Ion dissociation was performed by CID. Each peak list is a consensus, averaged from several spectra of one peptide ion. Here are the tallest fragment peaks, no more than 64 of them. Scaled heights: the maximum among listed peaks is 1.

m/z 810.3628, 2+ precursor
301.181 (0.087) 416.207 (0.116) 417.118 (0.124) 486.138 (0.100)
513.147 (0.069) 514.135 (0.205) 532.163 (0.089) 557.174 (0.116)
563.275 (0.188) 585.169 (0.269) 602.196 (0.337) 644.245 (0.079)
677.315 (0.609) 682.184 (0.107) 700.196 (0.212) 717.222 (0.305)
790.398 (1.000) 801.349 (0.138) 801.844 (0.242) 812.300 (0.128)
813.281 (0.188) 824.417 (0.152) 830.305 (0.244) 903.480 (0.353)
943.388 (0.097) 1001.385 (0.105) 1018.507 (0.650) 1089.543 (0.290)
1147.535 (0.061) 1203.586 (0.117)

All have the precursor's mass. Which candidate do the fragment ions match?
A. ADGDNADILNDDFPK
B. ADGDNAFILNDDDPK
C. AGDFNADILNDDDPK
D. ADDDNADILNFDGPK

The answer is D, ADDDNADILNFDGPK.

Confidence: 99%
Peaks accounted for: y3+ = 301.18, y4+ = 416.21, y5+ = 563.28, y6+ = 677.32, y7+ = 790.40, y8+ = 903.48, y9+ = 1018.51, y10+ = 1089.54, y11+ = 1203.59, b4+ = 417.12, b6+ = 602.20, b7+ = 717.22, b8+ = 830.31, b9+ = 943.39, b5-H2O+ = 513.15, b5-NH3+ = 514.14, b6-NH3+ = 585.17, b7-NH3+ = 700.20, b8-H2O+ = 812.30, b8-NH3+ = 813.28, precursor-H2O++ = 801.35, precursor-NH3++ = 801.84